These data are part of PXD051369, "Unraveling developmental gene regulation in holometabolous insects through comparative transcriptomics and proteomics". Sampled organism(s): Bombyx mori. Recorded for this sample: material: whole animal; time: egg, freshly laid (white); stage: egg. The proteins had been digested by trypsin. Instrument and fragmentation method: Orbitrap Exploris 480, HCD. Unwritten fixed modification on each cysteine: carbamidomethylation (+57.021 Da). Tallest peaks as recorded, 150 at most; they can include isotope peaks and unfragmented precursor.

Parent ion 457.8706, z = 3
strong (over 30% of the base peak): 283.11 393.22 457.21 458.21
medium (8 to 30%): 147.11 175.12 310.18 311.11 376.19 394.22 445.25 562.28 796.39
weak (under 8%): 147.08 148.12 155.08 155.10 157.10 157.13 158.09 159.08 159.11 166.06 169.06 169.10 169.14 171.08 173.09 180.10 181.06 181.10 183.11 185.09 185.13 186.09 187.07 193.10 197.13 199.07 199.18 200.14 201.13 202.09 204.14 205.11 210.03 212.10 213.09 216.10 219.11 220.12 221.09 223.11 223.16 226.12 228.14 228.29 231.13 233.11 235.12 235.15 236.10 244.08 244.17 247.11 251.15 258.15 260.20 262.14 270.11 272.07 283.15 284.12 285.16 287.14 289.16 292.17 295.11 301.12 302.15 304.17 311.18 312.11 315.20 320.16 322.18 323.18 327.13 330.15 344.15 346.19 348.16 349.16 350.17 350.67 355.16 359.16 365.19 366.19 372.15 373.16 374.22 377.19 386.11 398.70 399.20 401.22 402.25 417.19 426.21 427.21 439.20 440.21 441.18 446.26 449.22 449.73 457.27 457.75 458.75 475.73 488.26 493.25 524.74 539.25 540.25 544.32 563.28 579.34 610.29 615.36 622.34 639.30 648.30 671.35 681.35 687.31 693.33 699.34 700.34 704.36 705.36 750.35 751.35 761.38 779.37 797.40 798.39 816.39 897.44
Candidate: ECNATPHCINR - confident, 99%
Mods: only the fixed ones; Formula: C53H86N20O19S2; Monoisotopic mass: 1370.5820 Da; Precursor error: +5.8 ppm; Explained intensity: 13%; Cleavages seen: 7 of 10; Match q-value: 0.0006; Measured neutral mass: 1370.590 Da; Order not shown by the fragments: E1-A4
Assignments:
- y(1)-NH3, 158.09
- y(1), 175.12
- b(2)-H2O, 272.07
- y(2), 289.16
- y(5)++, 350.17
- y(5)++ isotope, 350.67
- b(3)-H2O, 386.11
- y(6)++, 398.70
- y(6)++ isotope, 399.20
- y(3), 402.25
- y(8)-H2O++, 475.73
- y(4), 562.28
- y(4) isotope, 563.28
- y(5), 699.34
- y(6)-NH3, 779.37
- y(6), 796.39
- y(6) isotope, 797.40
- y(7), 897.44